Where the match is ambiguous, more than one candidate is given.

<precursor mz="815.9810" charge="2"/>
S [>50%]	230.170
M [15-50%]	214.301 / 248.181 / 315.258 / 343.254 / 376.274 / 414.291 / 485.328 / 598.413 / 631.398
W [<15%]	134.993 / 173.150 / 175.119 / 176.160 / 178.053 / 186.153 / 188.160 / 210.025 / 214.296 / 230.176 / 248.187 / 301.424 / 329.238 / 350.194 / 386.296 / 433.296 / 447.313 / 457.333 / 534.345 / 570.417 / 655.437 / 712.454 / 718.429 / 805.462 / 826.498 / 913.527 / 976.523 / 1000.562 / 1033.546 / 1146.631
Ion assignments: y1 376.274, y2 447.313, y3 534.345, y4 631.398, y5 718.429, y6 805.462, y8 976.523, y9 1033.546, y10 1146.631, b1 343.254, b2 414.291, b3 485.328, b4 598.413, b5 655.437, b6 712.454, b7 826.498, b8 913.527, b9 1000.562, a1 315.258, a2 386.296, a3 457.333, a4 570.417, tag ion 230.170
Putative peptide: [+229.1629]-LAALGGNSSPSAK[+229.1629] 99%
Molecular formula: C65[13C]8H125N17[15N]2O22; Share of listed intensity explained: 74%; Cleavages seen: 12 of 12

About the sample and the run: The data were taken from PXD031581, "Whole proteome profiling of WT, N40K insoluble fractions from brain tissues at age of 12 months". The sample originates from Mus musculus. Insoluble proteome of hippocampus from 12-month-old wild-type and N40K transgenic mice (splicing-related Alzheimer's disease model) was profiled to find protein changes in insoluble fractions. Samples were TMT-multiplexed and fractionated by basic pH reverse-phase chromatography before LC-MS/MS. Proteins were proteolysed with trypsin. The measurements used Q Exactive HF as the mass spectrometer and HCD for fragmentation.